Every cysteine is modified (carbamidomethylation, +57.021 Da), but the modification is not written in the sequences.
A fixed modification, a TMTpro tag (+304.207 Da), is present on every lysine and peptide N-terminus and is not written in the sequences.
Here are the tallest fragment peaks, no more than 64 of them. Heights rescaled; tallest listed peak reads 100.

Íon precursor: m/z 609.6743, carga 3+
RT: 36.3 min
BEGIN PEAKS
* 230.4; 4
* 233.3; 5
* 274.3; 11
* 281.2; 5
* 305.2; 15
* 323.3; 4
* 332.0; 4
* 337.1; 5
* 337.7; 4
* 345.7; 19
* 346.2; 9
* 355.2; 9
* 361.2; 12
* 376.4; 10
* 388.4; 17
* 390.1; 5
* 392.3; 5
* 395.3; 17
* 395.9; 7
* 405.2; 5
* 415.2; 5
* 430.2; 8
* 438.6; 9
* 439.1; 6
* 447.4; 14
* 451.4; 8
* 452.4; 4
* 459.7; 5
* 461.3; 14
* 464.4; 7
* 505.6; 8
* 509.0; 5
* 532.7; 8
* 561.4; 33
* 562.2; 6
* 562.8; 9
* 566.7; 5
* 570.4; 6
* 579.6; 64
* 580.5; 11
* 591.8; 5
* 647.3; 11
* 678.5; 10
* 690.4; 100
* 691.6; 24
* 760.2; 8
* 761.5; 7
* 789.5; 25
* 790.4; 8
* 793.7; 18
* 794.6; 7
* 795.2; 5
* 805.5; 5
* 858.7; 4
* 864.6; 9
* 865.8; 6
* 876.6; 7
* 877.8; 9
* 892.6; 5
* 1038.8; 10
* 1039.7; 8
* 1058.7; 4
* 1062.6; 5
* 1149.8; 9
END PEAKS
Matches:
* AANEVSSADVKQ | firm
Modified residues: only the fixed ones | Molecular formula: C65[13C]14H133N17[15N]4O27 | Matched intensity: 51% | Bond coverage: 10 of 11 | Protein: Limbic system-associated membrane protein (Lsamp, Q8BLK3) | Protein positions: 199-210 | Taxon: Mus musculus | Measured neutral mass: 1826.001 Da | Termini: one end was not made by the enzyme | Order not shown by the fragments: K11-Q12
Matched peaks: y2 579.6; y3 678.5; y4 793.7; y5 864.6; y7 1038.8; b1 376.4; b2 447.4; b3 561.4; b4 690.4; b5 789.5; b6 876.6; b6^2 438.6; a5 761.5; y2+i 580.5; b4+i 691.6; b5+i 790.4; y4+i 794.6

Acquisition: Derived from Mus musculus. The study compares seven quantitative proteomics strategies (label-free DDA, BoxCar, DIA, and several TMTpro methods including MS2, SPS-MS3, real-time search and complementary ion quantification) on cerebellum from wild type and Fmr1 knockout mice, a model of Fragile X Syndrome. Four biological replicates per genotype, each pooled from three mice, were prepared. In TMT runs all samples of both genotypes are multiplexed in one run. Recorded for this sample: material: cerebellum; tmt mix: wild type and Fmr1 knockout. Proteins were proteolysed with trypsin. The peptide ions were fragmented by HCD; the mass spectrometer was Orbitrap Eclipse. Fragment masses are of low resolution, good to about 0.5 m/z.